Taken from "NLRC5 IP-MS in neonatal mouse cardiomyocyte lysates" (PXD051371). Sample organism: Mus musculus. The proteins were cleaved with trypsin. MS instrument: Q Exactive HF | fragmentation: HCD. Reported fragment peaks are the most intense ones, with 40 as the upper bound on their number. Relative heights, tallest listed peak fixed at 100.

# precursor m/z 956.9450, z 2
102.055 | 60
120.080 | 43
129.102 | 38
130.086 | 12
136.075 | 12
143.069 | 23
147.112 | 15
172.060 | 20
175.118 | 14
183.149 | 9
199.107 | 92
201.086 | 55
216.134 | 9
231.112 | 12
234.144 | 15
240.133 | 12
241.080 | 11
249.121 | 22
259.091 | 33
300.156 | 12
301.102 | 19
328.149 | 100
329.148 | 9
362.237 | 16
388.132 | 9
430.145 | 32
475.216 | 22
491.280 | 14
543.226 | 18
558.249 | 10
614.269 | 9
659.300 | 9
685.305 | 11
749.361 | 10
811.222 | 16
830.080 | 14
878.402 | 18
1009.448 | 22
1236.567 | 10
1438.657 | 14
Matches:
  [Formyl]-VAEFTTNLMEEEEKSK	very likely, 90%
Modified residues: formylation on the N-terminus
Elemental formula: C81H129N19O32S
Calculated monoisotopic mass: 1911.8772 Da
Mass error: -0.9 ppm
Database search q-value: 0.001
Protein's organism: Mus musculus
Neutral mass: 1911.875 Da
Order not fixed by the main ion series: V1-A2, N7-L8
Marked peaks:
147.112  y1+
234.144  y2+
362.237  y3+
491.280  y4+
749.361  y6+
878.402  y7+
1009.448  y8+
1236.567  y10+
1438.657  y12+
199.107  b2+
328.149  b3+
475.216  b4+
129.102  y1-H2O+
130.086  y1-NH3+
216.134  y2-H2O+
558.249  b5-H2O+
659.300  b6-H2O+
300.156  a3+
201.086  internal AE
231.112  internal FT-H2O
241.080  internal EE-H2O
249.121  internal FT
259.091  internal EE
388.132  internal EEE
102.055  immonium E
120.080  immonium F